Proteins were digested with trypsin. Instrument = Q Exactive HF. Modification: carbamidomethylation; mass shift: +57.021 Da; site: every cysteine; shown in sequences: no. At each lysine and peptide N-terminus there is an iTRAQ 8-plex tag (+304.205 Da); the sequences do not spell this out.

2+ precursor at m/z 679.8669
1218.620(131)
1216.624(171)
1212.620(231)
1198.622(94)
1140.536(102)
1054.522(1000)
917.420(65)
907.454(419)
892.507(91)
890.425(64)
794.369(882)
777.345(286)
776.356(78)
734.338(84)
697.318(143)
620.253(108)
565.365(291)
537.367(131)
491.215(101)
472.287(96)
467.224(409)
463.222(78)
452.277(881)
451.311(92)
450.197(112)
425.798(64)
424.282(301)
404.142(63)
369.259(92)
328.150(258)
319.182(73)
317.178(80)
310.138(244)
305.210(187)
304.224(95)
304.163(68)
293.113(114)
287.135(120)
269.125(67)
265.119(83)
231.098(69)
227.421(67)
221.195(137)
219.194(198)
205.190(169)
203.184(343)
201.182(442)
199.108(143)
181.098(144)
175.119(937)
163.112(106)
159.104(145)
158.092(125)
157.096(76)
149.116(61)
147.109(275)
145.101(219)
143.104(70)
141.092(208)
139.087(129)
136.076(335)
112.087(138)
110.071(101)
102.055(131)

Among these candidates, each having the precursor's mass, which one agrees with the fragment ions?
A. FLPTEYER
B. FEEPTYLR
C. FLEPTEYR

Which one? A, FLPTEYER. Per candidate, the matched b and y ions number 9 for A, 3 for B and 7 for C.

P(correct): 0.99
Fragment matches:
- 175.119: y1+
- 304.163: y2+
- 467.224: y3+
- 697.318: y5+
- 794.369: y6+
- 907.454: y7+
- 452.277: b1+
- 565.365: b2+
- 892.507: b5+
- 158.092: y1-NH3+
- 287.135: y2-NH3+
- 450.197: y3-NH3+
- 776.356: y6-H2O+
- 777.345: y6-NH3+
- 890.425: y7-NH3+
- 424.282: a1+
- 537.367: a2+
- 181.098: internal-PT-H2O
- 199.108: internal-PT
- 231.098: internal-TE
- 265.119: internal-EY-CO
- 293.113: internal-EY
- 310.138: internal-PTE-H2O
- 328.150: internal-PTE
- 491.215: internal-PTEY
- 620.253: internal-PTEYE
- 102.055: imm(E)
- 112.087: imm(R-NH3)
- 136.076: imm(Y)